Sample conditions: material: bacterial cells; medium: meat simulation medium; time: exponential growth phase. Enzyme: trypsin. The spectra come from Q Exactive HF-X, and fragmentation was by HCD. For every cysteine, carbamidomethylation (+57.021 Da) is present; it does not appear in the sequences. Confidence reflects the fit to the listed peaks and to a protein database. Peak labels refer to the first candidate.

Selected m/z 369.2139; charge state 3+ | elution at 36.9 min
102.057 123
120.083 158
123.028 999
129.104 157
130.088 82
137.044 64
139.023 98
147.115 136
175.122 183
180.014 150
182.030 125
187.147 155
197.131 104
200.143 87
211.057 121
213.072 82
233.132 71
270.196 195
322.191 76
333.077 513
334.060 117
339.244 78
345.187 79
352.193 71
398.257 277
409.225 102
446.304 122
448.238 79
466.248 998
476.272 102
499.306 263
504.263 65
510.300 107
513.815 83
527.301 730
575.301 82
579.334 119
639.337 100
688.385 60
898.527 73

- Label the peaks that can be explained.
  y1 (175.122); y2 (322.191); y3 (409.225); y4 (466.248); y5 (579.334); b2 (270.196); b3 (398.257); b4 (527.301); y4-H2O (448.238); a4 (499.306); Imm-E (102.057); Imm-F (120.083)

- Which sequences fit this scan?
  RLQEIGSFR (confidence 0.99)

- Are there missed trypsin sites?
  1; cleavage was missed after R1.

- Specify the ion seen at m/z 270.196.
  m/z 270.196 is b2: the first 2 residues (RL), charge 1+.

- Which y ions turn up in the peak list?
  y1, y2, y3, y4 and y5.